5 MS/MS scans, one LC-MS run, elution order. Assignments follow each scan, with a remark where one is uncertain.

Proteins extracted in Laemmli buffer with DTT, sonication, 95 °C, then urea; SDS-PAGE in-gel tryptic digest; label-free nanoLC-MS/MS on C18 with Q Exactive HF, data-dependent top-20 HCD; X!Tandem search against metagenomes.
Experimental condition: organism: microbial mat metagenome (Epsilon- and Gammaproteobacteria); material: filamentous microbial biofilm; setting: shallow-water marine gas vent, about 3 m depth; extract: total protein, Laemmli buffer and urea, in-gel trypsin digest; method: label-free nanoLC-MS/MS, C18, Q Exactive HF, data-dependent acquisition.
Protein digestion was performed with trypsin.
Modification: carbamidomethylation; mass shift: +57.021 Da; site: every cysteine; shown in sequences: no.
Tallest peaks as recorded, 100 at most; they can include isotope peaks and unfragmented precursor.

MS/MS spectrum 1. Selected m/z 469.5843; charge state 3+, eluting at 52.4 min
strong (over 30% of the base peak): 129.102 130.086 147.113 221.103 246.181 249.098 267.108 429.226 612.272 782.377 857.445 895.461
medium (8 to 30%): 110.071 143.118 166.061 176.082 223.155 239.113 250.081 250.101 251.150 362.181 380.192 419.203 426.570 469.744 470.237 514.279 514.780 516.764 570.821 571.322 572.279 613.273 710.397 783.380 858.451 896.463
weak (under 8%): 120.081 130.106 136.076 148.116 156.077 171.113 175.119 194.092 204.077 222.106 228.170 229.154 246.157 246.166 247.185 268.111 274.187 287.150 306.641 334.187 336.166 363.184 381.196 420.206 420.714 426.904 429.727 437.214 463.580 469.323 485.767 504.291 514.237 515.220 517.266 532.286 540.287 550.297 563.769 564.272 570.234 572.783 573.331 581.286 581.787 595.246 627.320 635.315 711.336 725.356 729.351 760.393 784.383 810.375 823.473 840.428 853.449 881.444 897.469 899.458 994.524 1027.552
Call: not identified

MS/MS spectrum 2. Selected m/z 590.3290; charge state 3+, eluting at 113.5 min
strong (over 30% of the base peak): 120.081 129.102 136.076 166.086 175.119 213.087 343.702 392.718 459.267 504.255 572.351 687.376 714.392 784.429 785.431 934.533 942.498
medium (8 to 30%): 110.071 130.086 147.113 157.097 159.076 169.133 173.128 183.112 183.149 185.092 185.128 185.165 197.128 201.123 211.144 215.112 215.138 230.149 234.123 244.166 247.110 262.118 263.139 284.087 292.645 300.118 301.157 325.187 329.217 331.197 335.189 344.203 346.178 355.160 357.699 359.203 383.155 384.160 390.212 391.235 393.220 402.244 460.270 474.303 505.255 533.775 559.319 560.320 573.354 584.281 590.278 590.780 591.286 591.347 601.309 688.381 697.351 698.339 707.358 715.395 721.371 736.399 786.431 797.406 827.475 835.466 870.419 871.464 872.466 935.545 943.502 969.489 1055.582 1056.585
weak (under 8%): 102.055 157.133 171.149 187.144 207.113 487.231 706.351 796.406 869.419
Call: no confident match

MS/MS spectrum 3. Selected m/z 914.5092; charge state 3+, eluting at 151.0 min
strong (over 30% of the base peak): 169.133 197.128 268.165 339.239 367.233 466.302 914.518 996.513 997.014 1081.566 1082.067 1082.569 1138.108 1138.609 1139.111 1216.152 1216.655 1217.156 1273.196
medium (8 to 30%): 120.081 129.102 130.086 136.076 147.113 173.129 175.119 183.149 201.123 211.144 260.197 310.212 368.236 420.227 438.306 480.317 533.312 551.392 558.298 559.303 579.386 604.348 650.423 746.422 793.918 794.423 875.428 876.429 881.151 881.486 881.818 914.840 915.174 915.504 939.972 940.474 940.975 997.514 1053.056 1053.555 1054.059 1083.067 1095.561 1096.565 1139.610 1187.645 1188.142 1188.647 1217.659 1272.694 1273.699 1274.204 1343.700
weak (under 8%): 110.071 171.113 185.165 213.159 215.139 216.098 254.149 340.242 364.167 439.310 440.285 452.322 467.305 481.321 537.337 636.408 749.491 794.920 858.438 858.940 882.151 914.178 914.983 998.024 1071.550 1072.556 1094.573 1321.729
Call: VPLGVIGIIYESRPNVTADAAALCLK via the M+1 peak (0.99)
Theoretical neutral mass: 2739.4993 Da
Fragment annotation:
- 147.113: y1+
- 260.197: y2+
- 420.227: y3+
- 533.312: y4+
- 604.348: y5+
- 746.422: y7+
- 1343.700: y13+
- 793.918: y15++
- 858.438: y16++
- 939.972: y17++
- 996.513: y18++
- 1053.056: y19++
- 1081.566: y20++
- 1138.108: y21++
- 1187.645: y22++
- 1216.152: y23++
- 1272.694: y24++
- 881.151: y25+++
- 197.128: b2+
- 310.212: b3+
- 367.233: b4+
- 466.302: b5+
- 579.386: b6+
- 636.408: b7+
- 749.491: b8+
- 129.102: y1-H2O+
- 130.086: y1-NH3+
- 169.133: a2+
- 339.239: a4+
- 438.306: a5+
- 551.392: a6+
- 914.178: parent+++
- 171.113: int(LG)
- 173.129: int(VT-CO)
- 183.149: int(PL-CO)
- 185.165: int(VI-CO)
- 201.123: int(VT)
- 211.144: int(PL)
- 213.159: int(VI)
- 268.165: int(PLG)
- 480.317: int(PLGVI)
- 537.337: int(PLGVIG)
- 136.076: immonium Y
- 340.242: a4+ M+1
- 368.236: b4+ M+1
- 439.310: a5+ M+1
- 467.305: b5+ M+1
- 481.321: int(PLGVI) M+1
- 794.423: y15++ M+1
- 794.920: y15++ M+2
- 858.940: y16++ M+1
- 881.486: y25+++ M+1
- 881.818: y25+++ M+2
- 882.151: y25+++ M+3
- 914.518: parent+++ M+1
- 940.474: y17++ M+1
- 940.975: y17++ M+2
- 997.014: y18++ M+1
- 997.514: y18++ M+2
- 998.024: y18++ M+3
- 1053.555: y19++ M+1
- 1054.059: y19++ M+2
- 1082.067: y20++ M+1
- 1082.569: y20++ M+2
- 1083.067: y20++ M+3
- 1138.609: y21++ M+1
- 1139.111: y21++ M+2
- 1139.610: y21++ M+3
- 1188.142: y22++ M+1
- 1188.647: y22++ M+2
- 1216.655: y23++ M+1
- 1217.156: y23++ M+2
- 1217.659: y23++ M+3
- 1273.196: y24++ M+1
- 1273.699: y24++ M+2
- 1274.204: y24++ M+3

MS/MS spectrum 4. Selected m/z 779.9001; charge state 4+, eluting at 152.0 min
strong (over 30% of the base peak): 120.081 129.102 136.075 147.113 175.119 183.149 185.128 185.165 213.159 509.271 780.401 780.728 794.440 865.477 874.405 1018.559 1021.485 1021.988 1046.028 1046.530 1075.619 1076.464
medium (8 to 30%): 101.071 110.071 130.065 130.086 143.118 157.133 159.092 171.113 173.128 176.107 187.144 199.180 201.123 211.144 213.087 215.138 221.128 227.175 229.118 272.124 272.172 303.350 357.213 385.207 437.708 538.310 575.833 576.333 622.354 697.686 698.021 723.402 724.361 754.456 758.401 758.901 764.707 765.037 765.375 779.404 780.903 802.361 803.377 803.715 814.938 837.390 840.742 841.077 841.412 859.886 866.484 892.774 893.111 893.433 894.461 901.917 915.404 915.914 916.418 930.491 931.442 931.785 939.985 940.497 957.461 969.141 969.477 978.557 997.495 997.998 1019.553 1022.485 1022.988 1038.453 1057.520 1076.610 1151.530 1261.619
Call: VLLDGVIDGQLDGAHMLAGQPLAATIGFGTK plus a calcium ion in place of two protons (+37.947 Da), site not determined (0.90)
Fragment annotation:
- 147.113: y1+
- 509.271: y5+
- 622.354: y6+
- 723.402: y7+
- 794.440: y8+
- 865.477: y9+
- 978.557: y10+
- 1075.619: y11+
- 538.310: y11++
- 764.707: y23+++
- 840.742: y25+++
- 892.774: y27+++
- 213.159: b2+
- 893.433: b17++
- 957.461: b19++
- 1021.485: b20++
- 129.102: y1-H2O+
- 130.086: y1-NH3+
- 185.165: a2+
- 272.124: int(DGV)
- 357.213: int(LAAT)
- 385.207: int(LDGV)
- 101.071: immonium Q
- 110.071: immonium H
- 120.081: immonium F
- 765.037: y23+++ M+1
- 765.375: y23+++ M+2
- 841.077: y25+++ M+1
- 841.412: y25+++ M+2
- 866.484: y9+ M+1
- 893.111: y27+++ M+1
- 1021.988: b20++ M+1
- 1022.485: b20++ M+2
- 1022.988: b20++ M+3

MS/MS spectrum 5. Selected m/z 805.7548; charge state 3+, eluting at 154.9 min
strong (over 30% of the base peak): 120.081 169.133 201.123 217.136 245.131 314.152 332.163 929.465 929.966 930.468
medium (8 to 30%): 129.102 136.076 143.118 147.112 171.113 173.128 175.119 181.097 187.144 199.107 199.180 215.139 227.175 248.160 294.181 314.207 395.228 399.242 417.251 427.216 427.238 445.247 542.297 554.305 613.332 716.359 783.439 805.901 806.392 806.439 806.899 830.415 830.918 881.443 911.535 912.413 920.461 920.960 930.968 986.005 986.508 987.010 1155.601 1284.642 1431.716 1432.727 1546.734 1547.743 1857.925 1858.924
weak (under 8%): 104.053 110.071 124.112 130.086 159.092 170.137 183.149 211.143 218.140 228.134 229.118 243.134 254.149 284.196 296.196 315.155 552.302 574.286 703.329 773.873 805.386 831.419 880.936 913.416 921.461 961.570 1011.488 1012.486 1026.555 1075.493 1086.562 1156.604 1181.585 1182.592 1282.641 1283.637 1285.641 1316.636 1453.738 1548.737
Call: unidentified